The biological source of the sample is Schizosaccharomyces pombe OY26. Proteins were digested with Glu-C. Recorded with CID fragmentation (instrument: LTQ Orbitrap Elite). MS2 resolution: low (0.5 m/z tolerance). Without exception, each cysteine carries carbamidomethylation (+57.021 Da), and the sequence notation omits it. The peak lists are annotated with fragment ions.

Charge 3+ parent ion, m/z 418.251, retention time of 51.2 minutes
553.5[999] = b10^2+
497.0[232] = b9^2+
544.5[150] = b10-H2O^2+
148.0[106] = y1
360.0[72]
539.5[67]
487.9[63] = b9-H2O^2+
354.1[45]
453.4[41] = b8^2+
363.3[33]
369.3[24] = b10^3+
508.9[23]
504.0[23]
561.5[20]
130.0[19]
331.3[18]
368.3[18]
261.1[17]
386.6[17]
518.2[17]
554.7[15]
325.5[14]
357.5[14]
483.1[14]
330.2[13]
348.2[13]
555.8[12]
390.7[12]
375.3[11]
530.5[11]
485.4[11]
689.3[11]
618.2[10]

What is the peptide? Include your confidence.
RSIKHLVASLE
Assignment confidence: 0.99

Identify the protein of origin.
Reticulon-like protein 1 (rtn1, P53694), residues 278 to 288.

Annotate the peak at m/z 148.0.
The peak at m/z 148.0 is assigned to y1, which represents the last residue (E), charge 1+.

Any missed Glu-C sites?
Zero.